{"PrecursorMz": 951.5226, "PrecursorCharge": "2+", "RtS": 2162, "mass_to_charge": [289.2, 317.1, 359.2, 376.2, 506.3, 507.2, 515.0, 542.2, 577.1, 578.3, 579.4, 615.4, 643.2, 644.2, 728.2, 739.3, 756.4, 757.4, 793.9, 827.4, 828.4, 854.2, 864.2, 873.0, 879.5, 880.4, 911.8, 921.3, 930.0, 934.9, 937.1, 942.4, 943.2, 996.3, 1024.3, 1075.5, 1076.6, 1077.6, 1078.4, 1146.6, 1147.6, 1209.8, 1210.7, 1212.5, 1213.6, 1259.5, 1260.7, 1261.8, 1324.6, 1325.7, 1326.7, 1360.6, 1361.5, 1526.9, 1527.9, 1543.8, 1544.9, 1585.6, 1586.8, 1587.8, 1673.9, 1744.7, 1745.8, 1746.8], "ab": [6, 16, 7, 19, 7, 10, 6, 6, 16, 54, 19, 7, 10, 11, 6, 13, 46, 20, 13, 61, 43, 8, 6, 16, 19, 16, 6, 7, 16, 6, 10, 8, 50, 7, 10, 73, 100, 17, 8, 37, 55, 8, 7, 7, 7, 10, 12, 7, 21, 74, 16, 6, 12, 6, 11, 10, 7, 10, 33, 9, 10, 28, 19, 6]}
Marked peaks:
y_8	1075.5
b_6	827.4
y_3	578.3
b_5	756.4
y_9	1146.6
b_11	1324.6
b_5+i	757.4
y_1	376.2
y_6	879.5
y_3+i	579.4
b_1	317.1
y_13(2+)	793.9
b_5-NH3	739.3
y_2	507.2
y_13	1585.6
b_4	643.2
y_10	1259.5
parent-H2O(2+)	942.4
a_4	615.4
y_1-NH3	359.2
y_11	1360.6
b_3	542.2
a_1	289.2
Best candidate: [+229.1629]-SPQTLAPVGEDAMK[+229.1629] (0.99)
Mods: a TMT 6/10/11-plex tag on the N-terminus and a TMT 6/10/11-plex tag on K14 | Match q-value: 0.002 | Taxon: Homo sapiens | Order not fixed by the main ion series: P2-Q3, P7-V8, G9-D11

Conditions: Sampled organism(s): Homo sapiens. Recorded for this sample: material: nuclear lysate; extract: streptavidin enrichment of biotin-tagged chromatin proteins. Peptides were generated by digestion with trypsin. Instrument: LTQ Orbitrap, CID. Fragment masses are of low resolution, good to about 0.5 m/z.